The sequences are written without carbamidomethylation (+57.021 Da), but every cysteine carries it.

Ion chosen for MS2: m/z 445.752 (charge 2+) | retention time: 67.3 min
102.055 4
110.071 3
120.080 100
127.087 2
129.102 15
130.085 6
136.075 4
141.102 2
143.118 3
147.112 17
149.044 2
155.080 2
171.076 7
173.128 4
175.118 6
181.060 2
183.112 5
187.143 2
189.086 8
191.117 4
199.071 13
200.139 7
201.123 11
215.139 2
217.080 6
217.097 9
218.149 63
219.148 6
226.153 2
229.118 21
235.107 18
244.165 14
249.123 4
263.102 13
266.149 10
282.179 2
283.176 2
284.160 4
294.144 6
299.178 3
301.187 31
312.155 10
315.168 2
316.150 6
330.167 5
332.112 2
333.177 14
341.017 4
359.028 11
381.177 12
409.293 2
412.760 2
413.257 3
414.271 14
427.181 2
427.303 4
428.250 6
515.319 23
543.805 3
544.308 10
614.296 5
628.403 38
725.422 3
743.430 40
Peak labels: 147.112: y1, 244.165: y2, 301.187: y3, 414.271: y4, 515.319: y5, 628.403: y6, 743.430: y7, 263.102: b2, 129.102: y1-H2O, 130.085: y1-NH3, 226.153: y2-H2O, 283.176: y3-H2O, 284.160: y3-NH3, 725.422: y7-H2O, 235.107: a2, 127.087: int. GP-CO, 155.080: int. GP, 187.143: int. IT-CO, 201.123: int. DI-CO, 215.139: int. IT, 229.118: int. DI, 312.155: int. DIT-H2O, 330.167: int. DIT, 120.080: immonium F
Candidates, best first:
  FDITIGPK, 0.99
Modified residues: none | Intensity explained: 59% | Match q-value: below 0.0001 | Protein: AP-3 complex subunit mu-1 (AP3M1, Q9Y2T2) | Location: 291-298 | Species: Homo sapiens | Measured neutral mass: 889.489 Da | Residues whose order the peaks leave open: none

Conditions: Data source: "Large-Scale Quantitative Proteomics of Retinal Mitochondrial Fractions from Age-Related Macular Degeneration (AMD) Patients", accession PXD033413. The sample was prepared from Homo sapiens. Sample conditions: material: retinal pigment epithelium, organelle-enriched fraction; clinical group: early AMD (Minnesota Grading System stage 2). The sample was digested using trypsin. Analysis was carried out on Orbitrap Fusion Lumos.